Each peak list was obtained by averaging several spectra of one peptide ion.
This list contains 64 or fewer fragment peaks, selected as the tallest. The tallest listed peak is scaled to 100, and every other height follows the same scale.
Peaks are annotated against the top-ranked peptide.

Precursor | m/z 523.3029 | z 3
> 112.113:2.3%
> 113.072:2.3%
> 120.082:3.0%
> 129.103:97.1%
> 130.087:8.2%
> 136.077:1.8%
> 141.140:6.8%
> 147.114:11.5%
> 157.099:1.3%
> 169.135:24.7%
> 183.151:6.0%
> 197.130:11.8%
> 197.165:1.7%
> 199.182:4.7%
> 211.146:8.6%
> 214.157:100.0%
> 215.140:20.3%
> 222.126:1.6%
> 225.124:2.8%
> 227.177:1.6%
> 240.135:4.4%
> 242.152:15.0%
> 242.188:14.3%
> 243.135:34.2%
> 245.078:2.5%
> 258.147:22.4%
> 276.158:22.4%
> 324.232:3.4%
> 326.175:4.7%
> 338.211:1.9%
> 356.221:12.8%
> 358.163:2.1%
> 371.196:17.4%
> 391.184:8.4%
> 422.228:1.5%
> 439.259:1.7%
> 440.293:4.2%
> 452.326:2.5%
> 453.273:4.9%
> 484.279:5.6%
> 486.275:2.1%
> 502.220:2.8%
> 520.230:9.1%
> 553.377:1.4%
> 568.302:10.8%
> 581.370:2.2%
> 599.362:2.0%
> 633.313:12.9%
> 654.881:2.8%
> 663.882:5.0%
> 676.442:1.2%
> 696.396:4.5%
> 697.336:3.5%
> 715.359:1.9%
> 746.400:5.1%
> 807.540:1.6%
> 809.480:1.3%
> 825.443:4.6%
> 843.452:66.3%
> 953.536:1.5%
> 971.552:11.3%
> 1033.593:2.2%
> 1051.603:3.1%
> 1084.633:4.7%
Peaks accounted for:
- y1, 147.114
- y2, 276.158
- y3, 391.184
- y4, 520.230
- y5, 633.313
- y6, 746.400
- y7, 843.452
- y7++, 422.228
- y8, 971.552
- y8++, 486.275
- y9, 1084.633
- y10++, 599.362
- y11++, 663.882
- b2, 242.152
- b3, 371.196
- b4, 484.279
- y1-H2O, 129.103
- y1-NH3, 130.087
- y2-H2O, 258.147
- y4-H2O, 502.220
- y7-H2O, 825.443
- y8-H2O, 953.536
- y11-H2O++, 654.881
- a2, 214.157
- int(PL-CO), 183.151
- int(LL-CO), 199.182
- int(PL), 211.146
- int(LE-CO), 215.140
- int(LE-H2O), 225.124
- int(LL), 227.177
- int(LK), 242.188
- int(LE), 243.135
- int(ED), 245.078
- int(PLL), 324.232
- int(LEL-H2O), 338.211
- int(LEL), 356.221
- int(LED), 358.163
- int(LLKP), 452.326
- int(PLLE), 453.273
- int(PLLED), 568.302
- int(PLLEDE), 697.336
Possible identities:
1. [Carbamidomethyl]-ALELLKPLLEDEK 0.99
Formula: C71H122N16O23 | Explained intensity: 86% | Backbone bonds with an ion: 11 of 12 | Protein's organism: Escherichia coli | Order not fixed by the main ion series: A1-L2

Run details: Species: Escherichia coli. Fragmentation was carried out by HCD.